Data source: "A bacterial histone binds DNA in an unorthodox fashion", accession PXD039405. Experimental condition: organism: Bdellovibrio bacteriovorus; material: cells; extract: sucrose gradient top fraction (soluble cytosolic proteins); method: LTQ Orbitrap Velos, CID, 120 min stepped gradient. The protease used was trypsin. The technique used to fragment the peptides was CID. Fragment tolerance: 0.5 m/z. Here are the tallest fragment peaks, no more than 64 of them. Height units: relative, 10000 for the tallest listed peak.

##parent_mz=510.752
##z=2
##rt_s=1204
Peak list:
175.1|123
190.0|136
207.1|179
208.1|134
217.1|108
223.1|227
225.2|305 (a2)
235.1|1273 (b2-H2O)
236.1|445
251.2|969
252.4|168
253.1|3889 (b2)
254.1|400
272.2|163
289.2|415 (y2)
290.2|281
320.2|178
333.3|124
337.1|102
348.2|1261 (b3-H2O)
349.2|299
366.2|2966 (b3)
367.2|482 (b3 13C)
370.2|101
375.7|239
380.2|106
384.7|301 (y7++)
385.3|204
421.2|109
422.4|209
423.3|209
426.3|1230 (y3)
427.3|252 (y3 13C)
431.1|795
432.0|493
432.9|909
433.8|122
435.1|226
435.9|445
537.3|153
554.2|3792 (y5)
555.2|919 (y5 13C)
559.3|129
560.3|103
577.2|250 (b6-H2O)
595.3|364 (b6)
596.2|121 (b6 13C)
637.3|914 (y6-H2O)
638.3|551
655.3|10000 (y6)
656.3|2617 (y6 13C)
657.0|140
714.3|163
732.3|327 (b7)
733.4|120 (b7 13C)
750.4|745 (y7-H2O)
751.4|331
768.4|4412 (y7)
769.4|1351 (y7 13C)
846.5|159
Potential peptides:
1. DHLTGAHNR | very strong, 99%
PTMs: none; Cleavages seen: 5 of 8; Measured neutral mass: 1019.489 Da